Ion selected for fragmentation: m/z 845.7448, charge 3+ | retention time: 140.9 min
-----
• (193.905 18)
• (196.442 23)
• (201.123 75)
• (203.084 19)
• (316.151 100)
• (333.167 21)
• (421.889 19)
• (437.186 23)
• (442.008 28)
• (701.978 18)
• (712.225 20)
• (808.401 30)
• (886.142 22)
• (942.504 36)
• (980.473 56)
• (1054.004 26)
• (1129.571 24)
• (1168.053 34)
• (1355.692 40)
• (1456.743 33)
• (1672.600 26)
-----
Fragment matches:
316.151  b3
201.123  b2
980.473  y16(2+)
1355.692  y11
942.504  y7
1168.053  y19(2+)
1456.743  y12
1054.004  y17(2+)
Leading candidate: SLDLFN[Deamidated]C[Carbamidomethyl]EVTNLADYRESIFK (prob. 0.80)
Neutral mass: 2534.213 Da

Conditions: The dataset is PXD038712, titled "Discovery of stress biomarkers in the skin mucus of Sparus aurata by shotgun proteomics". The material is from Sparus aurata. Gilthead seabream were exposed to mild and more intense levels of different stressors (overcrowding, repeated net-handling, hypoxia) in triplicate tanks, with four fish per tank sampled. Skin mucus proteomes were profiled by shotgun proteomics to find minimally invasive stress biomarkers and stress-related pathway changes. Experimental condition: material: skin mucus; treatment: hypoxia. The sample was digested using trypsin. Instrument: Q Exactive.